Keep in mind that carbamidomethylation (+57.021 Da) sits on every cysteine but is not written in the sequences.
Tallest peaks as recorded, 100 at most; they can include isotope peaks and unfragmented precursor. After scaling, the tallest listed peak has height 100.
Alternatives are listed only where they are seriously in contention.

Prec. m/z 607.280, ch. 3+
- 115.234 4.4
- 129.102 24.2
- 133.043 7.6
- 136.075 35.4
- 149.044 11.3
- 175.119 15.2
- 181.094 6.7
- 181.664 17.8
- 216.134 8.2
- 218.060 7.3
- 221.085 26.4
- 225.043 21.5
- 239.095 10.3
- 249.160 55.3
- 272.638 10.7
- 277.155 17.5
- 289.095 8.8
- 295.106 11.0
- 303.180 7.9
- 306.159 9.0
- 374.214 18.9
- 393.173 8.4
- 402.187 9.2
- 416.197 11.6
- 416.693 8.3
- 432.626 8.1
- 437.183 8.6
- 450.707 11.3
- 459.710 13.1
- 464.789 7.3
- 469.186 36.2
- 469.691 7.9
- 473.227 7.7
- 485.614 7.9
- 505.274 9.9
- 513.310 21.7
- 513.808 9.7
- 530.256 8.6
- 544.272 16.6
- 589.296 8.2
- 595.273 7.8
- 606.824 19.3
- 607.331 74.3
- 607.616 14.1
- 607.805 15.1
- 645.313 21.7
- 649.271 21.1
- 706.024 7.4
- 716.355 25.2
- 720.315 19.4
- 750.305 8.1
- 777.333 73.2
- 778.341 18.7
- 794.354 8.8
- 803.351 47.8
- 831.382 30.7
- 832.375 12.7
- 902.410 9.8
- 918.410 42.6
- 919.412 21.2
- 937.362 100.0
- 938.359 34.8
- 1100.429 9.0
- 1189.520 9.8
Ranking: {"SKGEAGTGDVSN[Deamidated]ATTHMR": "confident"}
Formula: C71H118N24O30S; Matched intensity: 29%; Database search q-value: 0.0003; Taxon: Mycobacterium tuberculosis; Stretches of unproven order: S1-K2, G3-A5, G8-D9, T15-H16
What each peak is: [(803.35, "b(9)"), (918.41, "y(8)"), (831.38, "y(7)"), (716.36, "y(6)"), (645.31, "y(5)"), (919.41, "y(8) iso1"), (544.27, "y(4)"), (175.12, "y(1)"), (459.71, "y(8)(2+)"), (416.20, "y(7)(2+)"), (450.71, "y(8)-H2O(2+)"), (272.64, "y(4)(2+)"), (1189.52, "y(11)"), (902.41, "b(10)"), (402.19, "b(9)(2+)"), (306.16, "y(2)"), (794.35, "y(16)-NH3(2+)"), (530.26, "b(6)"), (393.17, "b(9)-H2O(2+)"), (216.13, "b(2)"), (595.27, "y(11)(2+)"), (473.23, "b(5)")]

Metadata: organism=Mycobacterium tuberculosis H37Rv. Protease used: trypsin. Mass spectrometer: Orbitrap Eclipse.